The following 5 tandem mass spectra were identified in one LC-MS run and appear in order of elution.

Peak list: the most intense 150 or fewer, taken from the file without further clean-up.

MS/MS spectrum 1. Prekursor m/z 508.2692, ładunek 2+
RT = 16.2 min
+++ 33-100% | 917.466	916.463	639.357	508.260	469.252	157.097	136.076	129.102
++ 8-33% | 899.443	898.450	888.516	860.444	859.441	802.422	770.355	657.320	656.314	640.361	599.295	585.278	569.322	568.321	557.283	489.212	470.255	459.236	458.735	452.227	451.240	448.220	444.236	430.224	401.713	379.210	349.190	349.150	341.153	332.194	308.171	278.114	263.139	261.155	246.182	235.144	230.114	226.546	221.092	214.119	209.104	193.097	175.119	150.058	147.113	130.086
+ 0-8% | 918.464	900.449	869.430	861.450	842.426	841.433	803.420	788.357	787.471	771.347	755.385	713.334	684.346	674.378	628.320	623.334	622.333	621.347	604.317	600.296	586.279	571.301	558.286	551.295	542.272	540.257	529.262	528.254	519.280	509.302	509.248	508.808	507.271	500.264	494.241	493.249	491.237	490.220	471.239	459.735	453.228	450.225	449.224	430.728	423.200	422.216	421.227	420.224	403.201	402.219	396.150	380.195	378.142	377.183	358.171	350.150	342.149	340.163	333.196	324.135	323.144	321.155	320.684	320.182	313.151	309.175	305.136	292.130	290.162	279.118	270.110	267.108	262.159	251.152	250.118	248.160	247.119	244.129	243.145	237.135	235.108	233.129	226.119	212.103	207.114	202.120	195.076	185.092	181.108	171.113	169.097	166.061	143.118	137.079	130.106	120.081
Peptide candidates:
1) VGGYAVHANK 0.99
Molecular formula: C45H70N14O13
Intensity explained: 70%
Order not fixed by the main ion series: none
Peak identities:
- 129.102: a2
- 130.086: y1-NH3
- 130.106: a2 13C
- 136.076: imm(Y)
- 137.079: imm(Y) 13C
- 143.118: internal AV-CO
- 147.113: y1
- 157.097: b2
- 171.113: internal AV
- 181.108: internal HA-CO
- 193.097: internal GY-CO
- 207.114: internal YA-CO
- 209.104: internal HA
- 214.119: b3
- 221.092: internal GY
- 235.108: internal YA
- 237.135: internal VH
- 243.145: y2-H2O
- 244.129: y2-NH3
- 261.155: y2
- 262.159: y2 13C
- 278.114: internal GGY
- 279.118: internal GGY 13C
- 292.130: internal GYA
- 308.171: internal AVH
- 309.175: internal AVH 13C
- 320.182: y6^2
- 320.684: y6^2 13C
- 323.144: internal HAN
- 332.194: y3
- 333.196: y3 13C
- 349.150: internal GGYA
- 349.190: a4
- 350.150: internal GGYA 13C
- 377.183: b4
- 379.210: internal AVHA
- 401.713: y7^2
- 402.219: y7^2 13C
- 420.224: a5
- 421.227: a5 13C
- 422.216: internal VHAN
- 430.224: y8^2
- 430.728: y8^2 13C
- 448.220: b5
- 449.224: b5 13C
- 450.225: y9-NH3^2
- 451.240: y4-H2O
- 452.227: y4-NH3
- 453.228: y4-NH3 13C
- 458.735: y9^2
- 459.236: y9^2 13C
- 459.735: y9^2 13C2
- 469.252: y4
- 470.255: y4 13C
- 471.239: internal YAVH
- 551.295: y5-NH3
- 568.321: y5
- 569.322: y5 13C
- 622.333: y6-NH3
- 623.334: y6-NH3 13C
- 639.357: y6
- 640.361: y6 13C
- 684.346: b7
- 755.385: b8
- 802.422: y7
- 803.420: y7 13C
- 841.433: a9
- 859.441: y8
- 860.444: y8 13C
- 861.450: y8 13C2
- 869.430: b9
- 899.443: y9-NH3
- 900.449: y9-NH3 13C
- 916.463: y9
- 917.466: y9 13C
- 918.464: y9 13C2

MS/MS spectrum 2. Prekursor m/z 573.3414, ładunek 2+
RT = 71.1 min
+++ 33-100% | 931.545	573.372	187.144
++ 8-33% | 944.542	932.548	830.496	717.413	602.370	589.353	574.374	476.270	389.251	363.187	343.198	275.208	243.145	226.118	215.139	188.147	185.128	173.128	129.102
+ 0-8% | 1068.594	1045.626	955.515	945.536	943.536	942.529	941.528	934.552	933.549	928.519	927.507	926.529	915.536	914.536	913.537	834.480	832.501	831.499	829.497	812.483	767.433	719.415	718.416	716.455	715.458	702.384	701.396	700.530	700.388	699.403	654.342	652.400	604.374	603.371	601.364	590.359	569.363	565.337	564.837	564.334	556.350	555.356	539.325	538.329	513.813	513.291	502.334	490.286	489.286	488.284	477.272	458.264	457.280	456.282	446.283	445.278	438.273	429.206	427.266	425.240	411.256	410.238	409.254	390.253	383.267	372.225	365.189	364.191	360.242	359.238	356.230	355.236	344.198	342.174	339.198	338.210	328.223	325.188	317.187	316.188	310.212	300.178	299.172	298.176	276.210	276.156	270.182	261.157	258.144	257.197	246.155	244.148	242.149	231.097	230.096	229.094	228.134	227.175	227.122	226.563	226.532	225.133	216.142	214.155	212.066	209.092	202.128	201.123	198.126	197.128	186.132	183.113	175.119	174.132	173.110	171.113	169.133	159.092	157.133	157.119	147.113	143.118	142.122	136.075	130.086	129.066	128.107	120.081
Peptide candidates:
1) TLTLQILSEK 0.99
Molecular formula: C51H92N12O17
Intensity explained: 52%
Order not fixed by the main ion series: T1-L2
Peak identities:
- 129.102: y1-H2O
- 130.086: y1-NH3
- 147.113: y1
- 187.144: a2
- 188.147: a2 13C
- 197.128: b2-H2O
- 214.155: internal LQ-CO
- 215.139: b2
- 216.142: b2 13C
- 227.175: internal IL
- 242.149: internal LQ
- 258.144: y2-H2O
- 276.156: y2
- 298.176: b3-H2O
- 310.212: internal LTL-H2O
- 316.188: b3
- 325.188: internal TLQ-H2O
- 328.223: internal LTL
- 343.198: internal TLQ
- 344.198: internal TLQ 13C
- 355.236: internal LQI
- 363.187: y3
- 364.191: y3 13C
- 411.256: b4-H2O
- 456.282: internal LTLQ
- 458.264: y4-H2O
- 476.270: y4
- 477.272: y4 13C
- 513.813: y9-H2O^2
- 564.334: prec-H2O^2
- 564.837: prec-H2O^2 13C
- 565.337: prec-H2O^2 13C2
- 589.353: y5
- 590.359: y5 13C
- 652.400: b6-H2O
- 699.403: y6-H2O
- 700.388: y6-NH3
- 701.396: y6-NH3 13C
- 717.413: y6
- 718.416: y6 13C
- 719.415: y6 13C2
- 812.483: y7-H2O
- 830.496: y7
- 831.499: y7 13C
- 832.501: y7 13C2
- 913.537: y8-H2O
- 914.536: y8-H2O 13C
- 915.536: y8-H2O 13C2
- 931.545: y8
- 932.548: y8 13C
- 933.549: y8 13C2
- 934.552: y8 13C3
Likely co-fragmented peptide: SINNILEIAR/2 at m/z 571.83, with y1 175.119, b2 201.123, y2 246.155, y3 359.238, b4 429.206, y4 488.284, y5 601.364

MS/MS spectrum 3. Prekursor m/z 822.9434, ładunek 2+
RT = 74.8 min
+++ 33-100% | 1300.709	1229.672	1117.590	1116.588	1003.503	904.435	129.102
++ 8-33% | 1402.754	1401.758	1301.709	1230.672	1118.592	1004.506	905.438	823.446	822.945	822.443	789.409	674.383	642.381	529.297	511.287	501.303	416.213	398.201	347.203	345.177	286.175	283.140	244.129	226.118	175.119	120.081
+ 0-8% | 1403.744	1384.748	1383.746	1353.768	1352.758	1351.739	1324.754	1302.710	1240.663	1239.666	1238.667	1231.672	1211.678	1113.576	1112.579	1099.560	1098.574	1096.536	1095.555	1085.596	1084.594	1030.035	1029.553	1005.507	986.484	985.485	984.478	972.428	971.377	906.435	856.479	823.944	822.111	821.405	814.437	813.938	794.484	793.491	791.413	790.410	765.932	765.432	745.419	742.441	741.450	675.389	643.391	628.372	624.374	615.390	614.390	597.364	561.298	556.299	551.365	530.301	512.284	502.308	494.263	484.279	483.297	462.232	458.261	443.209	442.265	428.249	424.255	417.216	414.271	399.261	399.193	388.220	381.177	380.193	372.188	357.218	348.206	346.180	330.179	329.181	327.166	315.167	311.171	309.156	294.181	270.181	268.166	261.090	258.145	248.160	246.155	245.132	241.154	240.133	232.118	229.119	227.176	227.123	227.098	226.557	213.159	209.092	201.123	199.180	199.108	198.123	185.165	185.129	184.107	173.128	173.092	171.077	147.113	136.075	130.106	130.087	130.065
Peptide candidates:
1) DKTAIIVDDIVDTAR 0.99
Molecular formula: C70H121N19O26
Intensity explained: 76%
Order not fixed by the main ion series: none
Peak identities:
- 173.092: internal TA
- 175.119: y1
- 185.129: internal AI
- 185.165: internal IV-CO
- 199.180: internal II-CO
- 201.123: internal DI-CO
- 213.159: internal IV
- 226.118: b2-H2O
- 227.123: b2-H2O 13C
- 227.176: internal II
- 229.119: internal DI
- 244.129: b2
- 245.132: b2 13C
- 246.155: y2
- 268.166: internal TAI-H2O
- 286.175: internal TAI
- 327.166: b3-H2O
- 330.179: y3-NH3
- 345.177: b3
- 346.180: b3 13C
- 347.203: y3
- 348.206: y3 13C
- 388.220: a4
- 398.201: b4-H2O
- 399.261: internal TAII
- 414.271: internal KTAI
- 416.213: b4
- 417.216: b4 13C
- 462.232: y4
- 501.303: a5
- 502.308: a5 13C
- 511.287: b5-H2O
- 529.297: b5
- 530.301: b5 13C
- 561.298: y5
- 614.390: a6
- 615.390: a6 13C
- 624.374: b6-H2O
- 642.381: b6
- 674.383: y6
- 675.389: y6 13C
- 741.450: b7
- 765.432: y14^2
- 765.932: y14^2 13C
- 789.409: y7
- 790.410: y7 13C
- 791.413: y7 13C2
- 813.938: prec-H2O^2
- 814.437: prec-H2O^2 13C
- 822.945: prec^2
- 856.479: b8
- 904.435: y8
- 905.438: y8 13C
- 906.435: y8 13C2
- 985.485: y9-H2O
- 986.484: y9-H2O 13C
- 1003.503: y9
- 1004.506: y9 13C
- 1005.507: y9 13C2
- 1084.594: b10
- 1085.596: b10 13C
- 1098.574: y10-H2O
- 1099.560: y10-NH3
- 1116.588: y10
- 1117.590: y10 13C
- 1118.592: y10 13C2
- 1229.672: y11
- 1230.672: y11 13C
- 1231.672: y11 13C2
- 1300.709: y12
- 1301.709: y12 13C
- 1302.710: y12 13C2
- 1383.746: y13-H2O
- 1384.748: y13-H2O 13C
- 1401.758: y13
- 1402.754: y13 13C
Likely co-fragmented peptide: RAPLIIETSEGAIKYAGNGDIFK/3 at m/z 821.78, with y1 147.113, y2 294.181, b5 551.365, b7 793.491, y9 984.478, y10 1112.579, b12 1238.667

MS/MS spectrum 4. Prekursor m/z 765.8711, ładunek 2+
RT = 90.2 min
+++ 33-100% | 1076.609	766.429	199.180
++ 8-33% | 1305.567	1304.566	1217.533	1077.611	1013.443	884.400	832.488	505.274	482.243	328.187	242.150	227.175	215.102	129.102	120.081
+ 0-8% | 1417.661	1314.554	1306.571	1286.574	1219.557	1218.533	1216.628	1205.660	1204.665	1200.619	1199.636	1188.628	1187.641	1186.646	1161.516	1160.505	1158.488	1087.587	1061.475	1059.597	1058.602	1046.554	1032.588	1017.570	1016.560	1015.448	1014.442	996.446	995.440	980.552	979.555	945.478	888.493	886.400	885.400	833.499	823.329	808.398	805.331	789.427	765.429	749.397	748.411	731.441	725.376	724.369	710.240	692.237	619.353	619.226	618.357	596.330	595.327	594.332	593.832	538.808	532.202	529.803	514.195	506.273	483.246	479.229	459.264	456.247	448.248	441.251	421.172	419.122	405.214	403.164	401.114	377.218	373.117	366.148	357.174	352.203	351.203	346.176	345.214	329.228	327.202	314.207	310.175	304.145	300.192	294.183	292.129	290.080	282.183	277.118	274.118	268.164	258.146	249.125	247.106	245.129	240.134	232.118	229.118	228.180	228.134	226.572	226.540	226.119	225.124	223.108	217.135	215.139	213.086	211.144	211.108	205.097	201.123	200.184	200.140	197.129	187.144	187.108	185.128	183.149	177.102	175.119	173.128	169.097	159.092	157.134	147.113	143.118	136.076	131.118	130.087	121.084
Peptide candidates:
1) LLSGFEC(+57.02)EIMGFK 0.99
Molecular formula: C69H107N15O20S2
Intensity explained: 38%
Order not fixed by the main ion series: none
Peak identities:
- 120.081: imm(F)
- 121.084: imm(F) 13C
- 129.102: y1-H2O
- 130.087: y1-NH3
- 147.113: y1
- 199.180: a2
- 200.184: a2 13C
- 227.175: b2
- 228.180: b2 13C
- 240.134: internal LSG-H2O
- 258.146: internal LSG
- 274.118: internal SGF-H2O
- 292.129: internal SGF
- 294.183: y2
- 314.207: b3
- 351.203: y3
- 352.203: y3 13C
- 401.114: internal EC(+57.02)E-H2O
- 403.164: internal C(+57.02)EI
- 405.214: internal LSGF
- 419.122: internal EC(+57.02)E
- 421.172: internal SGFE
- 482.243: y4
- 483.246: y4 13C
- 595.327: y5
- 596.330: y5 13C
- 724.369: y6
- 725.376: y6 13C
- 884.400: y7
- 885.400: y7 13C
- 886.400: y7 13C2
- 995.440: y8-H2O
- 996.446: y8-H2O 13C
- 1013.443: y8
- 1014.442: y8 13C
- 1015.448: y8 13C2
- 1160.505: y9
- 1161.516: y9 13C
- 1217.533: y10
- 1218.533: y10 13C
- 1219.557: b11-H2O
- 1304.566: y11
- 1305.567: y11 13C
- 1306.571: y11 13C2
- 1417.661: y12
Likely co-fragmented peptide: VDLQPFTLIGATTR/2 at m/z 766.43, with y1 175.119, b2 215.102, b3 328.187, y4 448.248, b4 456.247, y5 505.274, y6 618.357, y7 731.441, y8 832.488, y9 979.555, y10 1076.609, y11 1204.665

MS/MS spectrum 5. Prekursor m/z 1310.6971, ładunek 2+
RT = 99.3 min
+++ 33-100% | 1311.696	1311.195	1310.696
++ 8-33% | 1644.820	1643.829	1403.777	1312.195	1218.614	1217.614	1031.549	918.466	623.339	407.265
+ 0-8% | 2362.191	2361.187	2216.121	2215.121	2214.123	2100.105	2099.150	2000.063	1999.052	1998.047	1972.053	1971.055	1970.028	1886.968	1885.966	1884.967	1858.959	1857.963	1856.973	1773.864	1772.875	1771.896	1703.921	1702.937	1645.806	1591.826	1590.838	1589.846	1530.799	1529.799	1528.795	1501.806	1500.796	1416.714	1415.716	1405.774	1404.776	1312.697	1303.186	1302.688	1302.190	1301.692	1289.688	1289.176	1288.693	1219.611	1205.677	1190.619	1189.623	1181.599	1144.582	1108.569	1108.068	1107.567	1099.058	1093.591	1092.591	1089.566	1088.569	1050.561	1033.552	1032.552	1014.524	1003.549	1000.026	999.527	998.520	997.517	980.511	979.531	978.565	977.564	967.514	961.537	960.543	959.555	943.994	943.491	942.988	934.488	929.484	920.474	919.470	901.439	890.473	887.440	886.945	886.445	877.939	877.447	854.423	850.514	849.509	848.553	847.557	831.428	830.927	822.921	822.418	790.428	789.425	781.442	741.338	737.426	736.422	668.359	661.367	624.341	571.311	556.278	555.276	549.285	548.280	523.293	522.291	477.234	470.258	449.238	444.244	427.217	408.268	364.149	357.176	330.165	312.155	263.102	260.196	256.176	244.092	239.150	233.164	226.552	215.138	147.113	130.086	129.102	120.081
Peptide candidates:
1) VRYELQEIGEPTLDQILTDFLK 0.99
Molecular formula: C119H190N28O38
Intensity explained: 92%
Order not fixed by the main ion series: V1-R2, Y3-E4, P11-T12
Peak identities:
- 120.081: imm(F)
- 129.102: y1-H2O
- 130.086: y1-NH3
- 147.113: y1
- 215.138: internal TL
- 239.150: b2-NH3
- 244.092: internal DQ
- 256.176: b2
- 260.196: y2
- 263.102: internal DF
- 312.155: internal TLD-H2O
- 330.165: internal TLD
- 357.176: internal LDQ
- 364.149: internal TDF
- 407.265: y3
- 408.268: y3 13C
- 427.217: internal PTLD
- 470.258: internal LDQI
- 477.234: internal LTDF
- 522.291: y4
- 523.293: y4 13C
- 548.280: b4
- 549.285: b4 13C
- 555.276: internal PTLDQ
- 556.278: internal PTLDQ 13C
- 623.339: y5
- 624.341: y5 13C
- 661.367: b5
- 668.359: internal PTLDQI
- 736.422: y6
- 737.426: y6 13C
- 789.425: b6
- 790.428: b6 13C
- 822.418: b14^2
- 822.921: b14^2 13C
- 849.509: y7
- 850.514: y7 13C
- 877.447: b15-H2O^2
- 886.445: b15^2
- 886.945: b15^2 13C
- 887.440: b15^2 13C2
- 890.473: a7
- 901.439: b7-NH3
- 918.466: b7
- 919.470: b7 13C
- 920.474: b7 13C2
- 942.988: b16^2
- 943.491: b16^2 13C
- 943.994: b16^2 13C2
- 959.555: y8-H2O
- 960.543: y8-NH3
- 977.564: y8
- 978.565: y8 13C
- 980.511: y17^2
- 999.527: b17^2
- 1000.026: b17^2 13C
- 1003.549: a8
- 1014.524: b8-NH3
- 1031.549: b8
- 1032.552: b8 13C
- 1033.552: b8 13C2
- 1088.569: b9
- 1089.566: b9 13C
- 1092.591: y9
- 1093.591: y9 13C
- 1107.567: b19^2
- 1108.068: b19^2 13C
- 1108.569: b19^2 13C2
- 1189.623: a10
- 1190.619: a10 13C
- 1205.677: y10
- 1217.614: b10
- 1218.614: b10 13C
- 1219.611: b10 13C2
- 1301.692: prec-H2O^2
- 1302.190: prec-H2O^2 13C
- 1302.688: prec-H2O^2 13C2
- 1303.186: prec-H2O^2 13C3
- 1310.696: prec^2
- 1311.195: prec^2 13C
- 1311.696: prec^2 13C2
- 1312.195: prec^2 13C3
- 1403.777: y12
- 1404.776: y12 13C
- 1405.774: y12 13C2
- 1415.716: b12
- 1416.714: b12 13C
- 1500.796: a13
- 1501.806: a13 13C
- 1528.795: b13
- 1529.799: b13 13C
- 1530.799: b13 13C2
- 1589.846: y14
- 1590.838: y14 13C
- 1643.829: b14
- 1644.820: b14 13C
- 1702.937: y15
- 1771.896: b15
- 1856.973: a16
- 1857.963: a16 13C
- 1858.959: a16 13C2
- 1884.967: b16
- 1885.966: b16 13C
- 1886.968: b16 13C2
- 1998.047: b17
- 1999.052: b17 13C
- 2000.063: b17 13C2
- 2214.123: b19
- 2215.121: b19 13C
- 2216.121: b19 13C2
- 2361.187: b20
- 2362.191: b20 13C

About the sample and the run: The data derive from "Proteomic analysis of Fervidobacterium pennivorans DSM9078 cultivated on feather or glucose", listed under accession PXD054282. Source organism: Fervidobacterium pennivorans DSM 9078. Sample conditions: strain: DSM 9078; genome: CP003260. Digestion: trypsin. Mass spectrometer used: Orbitrap Exploris 480.